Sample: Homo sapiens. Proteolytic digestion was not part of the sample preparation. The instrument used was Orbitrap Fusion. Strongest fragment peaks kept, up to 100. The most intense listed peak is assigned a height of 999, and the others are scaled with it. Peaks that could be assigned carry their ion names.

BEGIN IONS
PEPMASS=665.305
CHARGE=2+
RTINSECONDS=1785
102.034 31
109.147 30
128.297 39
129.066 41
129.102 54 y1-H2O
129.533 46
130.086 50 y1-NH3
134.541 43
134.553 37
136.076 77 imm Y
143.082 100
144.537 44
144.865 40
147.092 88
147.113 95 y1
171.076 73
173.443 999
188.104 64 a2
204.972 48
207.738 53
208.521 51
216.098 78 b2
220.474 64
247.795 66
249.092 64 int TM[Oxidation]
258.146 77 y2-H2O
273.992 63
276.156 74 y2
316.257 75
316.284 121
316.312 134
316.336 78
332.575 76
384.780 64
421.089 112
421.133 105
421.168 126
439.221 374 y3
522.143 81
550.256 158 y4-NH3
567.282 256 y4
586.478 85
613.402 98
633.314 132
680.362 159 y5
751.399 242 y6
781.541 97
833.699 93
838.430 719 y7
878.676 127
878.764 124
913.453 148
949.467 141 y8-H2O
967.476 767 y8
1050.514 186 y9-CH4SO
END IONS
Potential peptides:
- NTM[Oxidation]ESALQYEK (0.99)
PTMs: oxidation on M3
Calculated monoisotopic mass: 1328.5918 Da
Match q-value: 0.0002
Taxon: Homo sapiens